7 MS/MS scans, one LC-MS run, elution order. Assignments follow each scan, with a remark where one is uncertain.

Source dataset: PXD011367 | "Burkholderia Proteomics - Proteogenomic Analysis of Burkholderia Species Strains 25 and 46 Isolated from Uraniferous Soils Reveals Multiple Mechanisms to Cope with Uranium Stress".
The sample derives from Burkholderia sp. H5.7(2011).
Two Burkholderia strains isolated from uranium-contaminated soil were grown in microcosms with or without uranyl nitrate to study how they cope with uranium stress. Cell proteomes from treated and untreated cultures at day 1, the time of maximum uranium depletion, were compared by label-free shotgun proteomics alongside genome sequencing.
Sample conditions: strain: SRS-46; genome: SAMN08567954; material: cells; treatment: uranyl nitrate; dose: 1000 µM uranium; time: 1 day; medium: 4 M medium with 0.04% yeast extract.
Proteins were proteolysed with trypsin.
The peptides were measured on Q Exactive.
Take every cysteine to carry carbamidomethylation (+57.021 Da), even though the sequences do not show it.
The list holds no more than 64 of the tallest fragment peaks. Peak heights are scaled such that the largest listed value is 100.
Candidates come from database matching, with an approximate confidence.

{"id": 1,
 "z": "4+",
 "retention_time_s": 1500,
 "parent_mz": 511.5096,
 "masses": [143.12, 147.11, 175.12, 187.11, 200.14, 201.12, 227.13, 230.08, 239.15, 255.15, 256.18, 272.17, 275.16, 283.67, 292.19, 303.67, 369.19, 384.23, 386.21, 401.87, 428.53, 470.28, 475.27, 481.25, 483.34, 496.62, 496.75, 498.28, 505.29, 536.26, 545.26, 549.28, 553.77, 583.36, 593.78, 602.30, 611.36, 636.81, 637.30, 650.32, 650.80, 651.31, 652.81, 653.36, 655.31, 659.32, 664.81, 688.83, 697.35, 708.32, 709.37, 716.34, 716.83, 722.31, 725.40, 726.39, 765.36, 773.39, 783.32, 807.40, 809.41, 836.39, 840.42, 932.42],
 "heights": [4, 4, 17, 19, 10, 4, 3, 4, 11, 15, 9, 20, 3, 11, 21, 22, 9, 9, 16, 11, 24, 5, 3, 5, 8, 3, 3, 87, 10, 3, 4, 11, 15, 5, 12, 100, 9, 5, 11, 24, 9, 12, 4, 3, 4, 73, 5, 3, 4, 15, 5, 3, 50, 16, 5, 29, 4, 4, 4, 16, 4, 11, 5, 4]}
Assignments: none made
Ranking: unassigned
Neutral mass: 2042.009 Da

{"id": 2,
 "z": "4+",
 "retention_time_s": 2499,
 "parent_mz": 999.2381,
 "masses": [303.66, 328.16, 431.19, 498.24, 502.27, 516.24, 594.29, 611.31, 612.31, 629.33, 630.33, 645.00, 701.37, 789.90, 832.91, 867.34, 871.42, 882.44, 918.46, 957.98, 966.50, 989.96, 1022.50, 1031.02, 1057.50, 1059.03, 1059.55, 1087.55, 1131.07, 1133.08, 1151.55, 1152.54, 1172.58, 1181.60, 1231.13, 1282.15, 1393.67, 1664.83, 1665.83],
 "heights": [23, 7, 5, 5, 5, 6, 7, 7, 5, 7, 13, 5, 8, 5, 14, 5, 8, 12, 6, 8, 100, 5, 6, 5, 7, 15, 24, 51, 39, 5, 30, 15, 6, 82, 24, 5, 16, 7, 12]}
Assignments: none made
Ranking: unassigned
Neutral mass: 3992.923 Da

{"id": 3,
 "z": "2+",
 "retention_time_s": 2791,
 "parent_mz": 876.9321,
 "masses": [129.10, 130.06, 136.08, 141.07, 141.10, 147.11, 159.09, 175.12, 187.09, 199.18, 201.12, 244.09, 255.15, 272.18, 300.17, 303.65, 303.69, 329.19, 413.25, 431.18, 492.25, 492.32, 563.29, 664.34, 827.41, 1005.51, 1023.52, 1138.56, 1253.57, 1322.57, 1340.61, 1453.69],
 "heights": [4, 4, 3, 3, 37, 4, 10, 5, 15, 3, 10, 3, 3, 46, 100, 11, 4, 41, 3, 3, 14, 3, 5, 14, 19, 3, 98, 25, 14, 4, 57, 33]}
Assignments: none made
Ranking: no peptide assigned
Neutral mass: 1751.850 Da

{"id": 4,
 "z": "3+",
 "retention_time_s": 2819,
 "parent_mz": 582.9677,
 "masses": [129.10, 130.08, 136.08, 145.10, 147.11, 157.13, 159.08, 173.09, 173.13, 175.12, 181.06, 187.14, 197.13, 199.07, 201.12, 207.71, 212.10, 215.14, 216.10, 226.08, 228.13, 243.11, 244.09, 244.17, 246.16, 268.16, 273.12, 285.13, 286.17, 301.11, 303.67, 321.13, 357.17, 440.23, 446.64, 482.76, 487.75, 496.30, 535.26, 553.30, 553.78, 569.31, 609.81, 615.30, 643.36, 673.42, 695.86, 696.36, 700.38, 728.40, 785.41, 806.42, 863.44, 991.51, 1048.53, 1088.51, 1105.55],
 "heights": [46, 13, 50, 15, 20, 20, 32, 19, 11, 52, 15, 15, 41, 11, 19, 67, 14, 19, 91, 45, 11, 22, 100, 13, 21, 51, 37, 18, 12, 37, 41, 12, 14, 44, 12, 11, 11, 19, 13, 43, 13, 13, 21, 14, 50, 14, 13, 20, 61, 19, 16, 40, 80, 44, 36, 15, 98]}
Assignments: none made
Ranking: unidentified
Neutral mass: 1745.881 Da

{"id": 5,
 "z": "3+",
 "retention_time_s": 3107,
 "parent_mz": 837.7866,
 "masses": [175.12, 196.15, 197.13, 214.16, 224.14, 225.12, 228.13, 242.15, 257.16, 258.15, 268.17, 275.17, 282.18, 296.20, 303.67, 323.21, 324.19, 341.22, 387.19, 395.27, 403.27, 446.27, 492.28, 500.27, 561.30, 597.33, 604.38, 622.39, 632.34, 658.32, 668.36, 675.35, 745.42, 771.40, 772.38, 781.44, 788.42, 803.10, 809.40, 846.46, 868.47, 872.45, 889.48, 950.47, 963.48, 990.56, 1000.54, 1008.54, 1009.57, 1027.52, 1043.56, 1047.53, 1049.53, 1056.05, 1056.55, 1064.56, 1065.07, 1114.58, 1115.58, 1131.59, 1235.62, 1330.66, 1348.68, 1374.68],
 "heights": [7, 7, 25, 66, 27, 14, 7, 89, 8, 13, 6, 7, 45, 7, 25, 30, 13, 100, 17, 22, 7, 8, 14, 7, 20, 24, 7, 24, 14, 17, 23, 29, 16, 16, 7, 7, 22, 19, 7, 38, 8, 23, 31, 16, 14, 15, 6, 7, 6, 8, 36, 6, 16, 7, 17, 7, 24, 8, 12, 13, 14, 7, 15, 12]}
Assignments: none made
Ranking: unassigned
Neutral mass: 2510.338 Da

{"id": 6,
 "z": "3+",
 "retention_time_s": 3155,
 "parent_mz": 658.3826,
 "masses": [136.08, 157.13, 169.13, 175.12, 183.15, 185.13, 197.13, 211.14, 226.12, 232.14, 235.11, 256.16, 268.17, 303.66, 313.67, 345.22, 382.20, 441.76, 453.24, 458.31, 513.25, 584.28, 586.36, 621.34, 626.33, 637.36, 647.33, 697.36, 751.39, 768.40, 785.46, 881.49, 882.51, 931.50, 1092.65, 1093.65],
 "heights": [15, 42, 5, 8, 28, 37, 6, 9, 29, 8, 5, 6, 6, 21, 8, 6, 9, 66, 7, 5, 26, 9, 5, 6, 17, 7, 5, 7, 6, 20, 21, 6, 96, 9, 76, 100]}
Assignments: none made
Ranking: not identified
Neutral mass: 1972.126 Da

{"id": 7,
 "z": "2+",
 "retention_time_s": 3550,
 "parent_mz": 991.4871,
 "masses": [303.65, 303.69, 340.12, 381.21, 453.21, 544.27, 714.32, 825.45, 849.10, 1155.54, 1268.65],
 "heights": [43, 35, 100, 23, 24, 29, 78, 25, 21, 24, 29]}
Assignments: none made
Ranking: none found
Neutral mass: 1980.960 Da